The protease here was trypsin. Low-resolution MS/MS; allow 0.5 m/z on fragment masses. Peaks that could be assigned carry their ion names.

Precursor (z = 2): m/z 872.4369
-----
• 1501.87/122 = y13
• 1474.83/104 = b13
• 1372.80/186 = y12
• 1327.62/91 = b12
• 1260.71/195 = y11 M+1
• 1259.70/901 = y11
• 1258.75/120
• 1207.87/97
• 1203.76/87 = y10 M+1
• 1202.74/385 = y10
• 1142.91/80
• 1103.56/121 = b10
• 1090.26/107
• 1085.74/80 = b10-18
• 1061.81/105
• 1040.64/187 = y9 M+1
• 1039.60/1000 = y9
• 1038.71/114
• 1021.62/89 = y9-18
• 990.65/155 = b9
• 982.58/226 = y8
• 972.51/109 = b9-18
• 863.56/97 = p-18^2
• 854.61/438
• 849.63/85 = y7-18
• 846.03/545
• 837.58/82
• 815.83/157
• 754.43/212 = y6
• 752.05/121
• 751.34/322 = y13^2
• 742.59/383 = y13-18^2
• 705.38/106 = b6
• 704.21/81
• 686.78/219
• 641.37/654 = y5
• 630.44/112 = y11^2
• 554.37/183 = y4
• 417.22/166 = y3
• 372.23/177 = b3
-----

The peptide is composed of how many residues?
It has 15 residues.

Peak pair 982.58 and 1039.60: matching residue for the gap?
Gap: 57.02 | Match: glycine (G) | Residue mass: 57.02

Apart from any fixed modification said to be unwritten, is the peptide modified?
Yes. Modification entry: a heavy SILAC label on K15.

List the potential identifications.
LEELGYGDLISHFDK(+8.01) (99%)

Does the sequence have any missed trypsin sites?
None present.

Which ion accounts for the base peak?
m/z 1039.60: y9, the last 9 residues (GDLISHFDK), charge 1+.

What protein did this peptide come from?
Peptide methionine sulfoxide reductase MsrB (msrB, A6QGX4), residues 128 to 142.

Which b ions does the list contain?
b3, b6, b9, b10, b12 and b13.